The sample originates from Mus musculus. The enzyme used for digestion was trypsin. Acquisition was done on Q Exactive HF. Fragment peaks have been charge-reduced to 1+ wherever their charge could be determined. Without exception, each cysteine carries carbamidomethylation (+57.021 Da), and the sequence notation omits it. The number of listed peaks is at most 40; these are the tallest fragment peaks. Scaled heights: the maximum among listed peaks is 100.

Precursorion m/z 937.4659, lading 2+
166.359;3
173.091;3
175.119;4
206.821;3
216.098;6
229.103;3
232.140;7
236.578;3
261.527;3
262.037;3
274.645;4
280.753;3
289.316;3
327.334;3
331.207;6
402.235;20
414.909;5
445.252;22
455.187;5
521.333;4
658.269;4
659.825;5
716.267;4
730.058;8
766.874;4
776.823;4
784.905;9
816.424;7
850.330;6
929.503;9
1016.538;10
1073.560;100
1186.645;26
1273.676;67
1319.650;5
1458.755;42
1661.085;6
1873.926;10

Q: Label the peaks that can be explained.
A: [(175.119, "y(1) +R"), (232.140, "y(2) +G"), (331.207, "y(3) +V"), (445.252, "y(4) +N"), (816.424, "y(7) +EEL"), (929.503, "y(8) +I"), (1016.538, "y(9) +S"), (1073.560, "y(10) +G"), (1186.645, "y(11) +L"), (1273.676, "y(12) +S"), (1458.755, "y(14) +GQ"), (784.905, "y(15)-H2O++"), (455.187, "b(5)-H2O"), (173.091, "a(2)"), (1873.926, "precursor"), (216.098, "internal-SQ")]

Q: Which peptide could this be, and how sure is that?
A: EASQGQSLGSIEELNVGR (near certain, 99%)

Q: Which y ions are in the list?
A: y1, y2, y3, y4, y7, y8, y9, y10, y11, y12 and y14.